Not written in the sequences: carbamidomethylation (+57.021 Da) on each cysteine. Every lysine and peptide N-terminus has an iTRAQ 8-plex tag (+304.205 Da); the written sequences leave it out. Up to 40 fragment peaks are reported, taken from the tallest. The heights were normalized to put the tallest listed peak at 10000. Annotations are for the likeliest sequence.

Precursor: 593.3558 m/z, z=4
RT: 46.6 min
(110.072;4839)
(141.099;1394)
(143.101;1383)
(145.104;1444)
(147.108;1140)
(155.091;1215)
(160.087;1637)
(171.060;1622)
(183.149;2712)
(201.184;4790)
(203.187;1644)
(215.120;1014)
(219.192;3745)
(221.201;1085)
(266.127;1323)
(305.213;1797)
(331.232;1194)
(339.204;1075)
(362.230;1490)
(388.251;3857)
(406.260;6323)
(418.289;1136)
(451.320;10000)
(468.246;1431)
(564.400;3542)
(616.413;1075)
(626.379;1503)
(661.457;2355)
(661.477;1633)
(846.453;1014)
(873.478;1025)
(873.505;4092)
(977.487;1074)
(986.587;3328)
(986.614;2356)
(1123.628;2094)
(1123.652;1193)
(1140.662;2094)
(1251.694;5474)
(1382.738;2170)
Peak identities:
451.320  y1
564.400  y2
661.457  y3
331.232  y3++
406.260  b1
873.505  b5
986.587  b6
1123.652  b7
1251.694  b8
1382.738  b9
266.127  internal HQ
339.204  internal PLQ
468.246  internal PLQE
110.072  imm(H)
305.213  whole tag
Likeliest peptide: TPLQELHQMILTPIK
P(correct): 0.99
Mods: only the fixed ones; Chemical formula: C94[13C]14H184N26[15N]2O28S; Theoretical neutral mass: 2369.3966 Da; Precursor error: -1.1 ppm; Explained intensity: 53%; Neutral mass: 2369.394 Da

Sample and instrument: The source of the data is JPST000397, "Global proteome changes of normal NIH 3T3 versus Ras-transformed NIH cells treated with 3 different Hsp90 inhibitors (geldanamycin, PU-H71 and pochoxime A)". Sample: Mus musculus. The digesting enzyme was trypsin. Recorded on TripleTOF 5600.